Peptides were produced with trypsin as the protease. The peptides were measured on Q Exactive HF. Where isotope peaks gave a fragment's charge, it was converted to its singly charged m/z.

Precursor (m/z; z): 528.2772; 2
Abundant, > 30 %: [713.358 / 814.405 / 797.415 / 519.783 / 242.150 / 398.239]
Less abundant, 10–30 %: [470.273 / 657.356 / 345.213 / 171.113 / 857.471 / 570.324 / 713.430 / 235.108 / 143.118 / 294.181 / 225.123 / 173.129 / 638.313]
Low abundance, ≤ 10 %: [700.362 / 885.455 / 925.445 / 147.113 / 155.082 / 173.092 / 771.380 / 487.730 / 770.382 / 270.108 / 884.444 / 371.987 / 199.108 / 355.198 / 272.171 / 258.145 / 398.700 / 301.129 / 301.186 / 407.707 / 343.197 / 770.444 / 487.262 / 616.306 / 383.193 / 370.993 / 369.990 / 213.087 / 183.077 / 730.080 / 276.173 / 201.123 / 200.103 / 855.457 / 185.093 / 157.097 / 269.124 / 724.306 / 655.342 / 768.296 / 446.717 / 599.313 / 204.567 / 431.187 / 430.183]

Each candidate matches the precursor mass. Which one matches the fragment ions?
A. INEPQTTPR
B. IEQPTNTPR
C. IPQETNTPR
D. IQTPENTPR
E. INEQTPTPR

D
Number of matched b and y ions: 1 for A, 2 for B, 2 for C, 8 for D and 2 for E.

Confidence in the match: secure, 99%
Annotated peaks: 225.123 is b2-NH3, 242.150 is b2, 272.171 is y2, 343.197 is b3, 398.700 is y7-H2O++, 407.707 is y7++, 487.262 is y4, 616.306 is y5, 713.358 is y6, 814.405 is y7, 925.445 is y8-NH3